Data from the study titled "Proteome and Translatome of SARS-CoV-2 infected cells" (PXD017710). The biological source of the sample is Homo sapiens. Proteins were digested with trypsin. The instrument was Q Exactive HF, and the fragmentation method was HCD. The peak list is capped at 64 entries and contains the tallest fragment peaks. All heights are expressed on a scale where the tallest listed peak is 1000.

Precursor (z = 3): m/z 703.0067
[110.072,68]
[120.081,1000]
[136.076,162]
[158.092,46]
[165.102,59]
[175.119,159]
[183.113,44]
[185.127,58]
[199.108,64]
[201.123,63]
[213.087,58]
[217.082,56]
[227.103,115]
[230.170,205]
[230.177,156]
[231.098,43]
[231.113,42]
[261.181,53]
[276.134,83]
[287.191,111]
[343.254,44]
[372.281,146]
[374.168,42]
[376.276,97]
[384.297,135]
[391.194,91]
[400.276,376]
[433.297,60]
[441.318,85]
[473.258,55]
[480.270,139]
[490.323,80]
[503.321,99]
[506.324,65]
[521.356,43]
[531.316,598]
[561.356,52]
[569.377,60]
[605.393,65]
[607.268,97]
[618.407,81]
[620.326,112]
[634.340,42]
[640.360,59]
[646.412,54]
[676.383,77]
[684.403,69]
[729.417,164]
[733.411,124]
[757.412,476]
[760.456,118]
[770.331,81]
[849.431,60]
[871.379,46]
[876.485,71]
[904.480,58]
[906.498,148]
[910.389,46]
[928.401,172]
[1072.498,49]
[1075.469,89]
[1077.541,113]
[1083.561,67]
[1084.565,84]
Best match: [TMT6plex]-GLMPEFQFGTYSESER
Confidence in the match: 0.99
Close rivals: none
PTMs: a TMT 6/10/11-plex tag on the N-terminus | Intensity explained: 62% | Bonds covered: 12 of 15 | Species: Homo sapiens | Measured neutral mass: 2105.998 Da
Ion assignments: 175.119 = y1; 391.194 = y3; 607.268 = y5; 770.331 = y6; 871.379 = y7; 928.401 = y8; 1075.469 = y9; 287.191 = b1; 400.276 = b2; 531.316 = b3; 757.412 = b5; 904.480 = b6; 158.092 = y1-NH3; 374.168 = y3-NH3; 910.389 = y8-H2O; 372.281 = a2; 503.321 = a3; 729.417 = a5; 876.485 = a6; 199.108 = internal-PE-CO; 217.082 = internal-SE; 227.103 = internal-PE; 276.134 = internal-FQ; 120.081 = Imm-F; 136.076 = Imm-Y; 230.170 = whole tag